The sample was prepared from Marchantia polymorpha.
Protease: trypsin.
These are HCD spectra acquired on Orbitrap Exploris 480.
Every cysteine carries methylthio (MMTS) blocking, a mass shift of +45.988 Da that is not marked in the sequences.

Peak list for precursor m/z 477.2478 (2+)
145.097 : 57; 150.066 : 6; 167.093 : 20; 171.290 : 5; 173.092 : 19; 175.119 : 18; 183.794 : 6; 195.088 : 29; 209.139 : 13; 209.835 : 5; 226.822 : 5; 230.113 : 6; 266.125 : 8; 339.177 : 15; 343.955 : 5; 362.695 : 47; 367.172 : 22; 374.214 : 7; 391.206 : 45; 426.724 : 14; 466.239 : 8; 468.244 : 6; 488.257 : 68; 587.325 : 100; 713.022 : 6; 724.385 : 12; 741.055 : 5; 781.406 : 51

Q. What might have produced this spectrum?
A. TAGHVNQAR
Chance of being right: 99%

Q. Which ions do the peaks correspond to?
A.
145.097	a(2)
167.093	int. GH-CO
173.092	b(2)
175.119	y(1)
195.088	int. GH
230.113	b(3)
266.125	int. AGH
339.177	a(4)
362.695	y(6)++
367.172	b(4)
374.214	y(3)
391.206	y(7)++
426.724	y(8)++
466.239	b(5)
468.244	parent-H2O++
488.257	y(4)
587.325	y(5)
724.385	y(6)
781.406	y(7)

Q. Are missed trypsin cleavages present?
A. No.

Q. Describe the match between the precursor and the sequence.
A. The m/z should be 477.2492 in theory, so the error is -3.0 ppm.

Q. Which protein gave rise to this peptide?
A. non-specific serine/threonine protein kinase (AXG93_2190s1300, A0A176WGF7), residues 636 to 644 (shared; other genes: 2).